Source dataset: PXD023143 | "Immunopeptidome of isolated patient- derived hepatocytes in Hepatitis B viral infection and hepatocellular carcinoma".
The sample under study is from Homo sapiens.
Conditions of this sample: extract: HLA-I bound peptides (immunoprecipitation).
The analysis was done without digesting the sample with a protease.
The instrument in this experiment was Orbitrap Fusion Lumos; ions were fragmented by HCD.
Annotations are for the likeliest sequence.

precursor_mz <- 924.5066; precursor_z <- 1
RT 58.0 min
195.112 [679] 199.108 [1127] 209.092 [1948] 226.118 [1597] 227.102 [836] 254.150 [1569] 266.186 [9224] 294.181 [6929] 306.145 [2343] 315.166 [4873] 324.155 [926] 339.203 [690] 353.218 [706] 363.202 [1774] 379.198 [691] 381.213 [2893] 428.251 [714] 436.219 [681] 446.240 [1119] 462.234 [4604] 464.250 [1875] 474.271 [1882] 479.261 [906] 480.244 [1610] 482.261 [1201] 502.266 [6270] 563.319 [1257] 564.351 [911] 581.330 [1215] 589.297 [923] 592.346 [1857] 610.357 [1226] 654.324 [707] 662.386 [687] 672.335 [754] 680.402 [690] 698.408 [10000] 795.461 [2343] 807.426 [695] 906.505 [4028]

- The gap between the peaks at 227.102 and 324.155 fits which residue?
  The difference is 97.053, which corresponds to proline (P), residue mass 97.053.

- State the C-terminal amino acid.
  The residue is valine (V).

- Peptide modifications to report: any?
  No modification to report.

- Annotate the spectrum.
  a2 at 199.108, b2 at 227.102, int(PPV) at 294.181, b3 at 324.155, int(PPVS) at 381.213, int(PPVST) at 482.261, b5-H2O at 502.266, int(PPVSTV) at 581.330, b6-H2O at 589.297, y7-H2O at 680.402, y7 at 698.408, y8 at 795.461, b8 at 807.426

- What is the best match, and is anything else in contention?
  EPPPVSTVV
Confidence in the match: 99%